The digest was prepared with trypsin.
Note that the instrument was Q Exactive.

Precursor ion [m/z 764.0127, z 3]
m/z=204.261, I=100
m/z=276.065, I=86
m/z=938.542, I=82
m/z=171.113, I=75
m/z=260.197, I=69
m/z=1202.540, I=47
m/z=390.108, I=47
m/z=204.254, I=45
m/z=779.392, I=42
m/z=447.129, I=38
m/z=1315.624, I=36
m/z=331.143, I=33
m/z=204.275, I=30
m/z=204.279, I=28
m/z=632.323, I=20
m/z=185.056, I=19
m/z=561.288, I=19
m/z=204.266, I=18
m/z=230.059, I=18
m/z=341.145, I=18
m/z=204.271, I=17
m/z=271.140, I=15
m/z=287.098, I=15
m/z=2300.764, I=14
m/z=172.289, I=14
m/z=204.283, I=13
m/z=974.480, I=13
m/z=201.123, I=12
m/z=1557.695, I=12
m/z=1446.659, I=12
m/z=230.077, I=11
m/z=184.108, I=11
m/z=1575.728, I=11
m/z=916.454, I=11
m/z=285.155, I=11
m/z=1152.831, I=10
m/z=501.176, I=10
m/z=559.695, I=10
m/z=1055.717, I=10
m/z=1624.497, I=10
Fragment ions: y2 at 260.20, y5 at 561.29, y6 at 632.32, y7 at 779.39, y8 at 916.45, y11 at 1202.54, y12 at 1315.62, y13 at 1446.66, b2 at 171.11, b3 at 331.14, y14-NH3 at 1557.70, int(NGV) at 271.14, int(GVQ) at 285.16, int(DNG) at 287.10, int(C(+57.02)DN) at 390.11, int(C(+57.02)DNG) at 447.13
Ranked matches:
#1 AVC(+57.02)DNGVQMIDNGHFAGDEIK (firm, 99%)
Molecular formula: C95H148N28O34S2
Theoretical neutral mass: 2289.0154 Da
Precursor error: +0.4 ppm
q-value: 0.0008
Measured neutral mass: 2289.016 Da
Order taken from the database: A1-V2, D4-Q8, D11-G13, G17-E19, I20-K21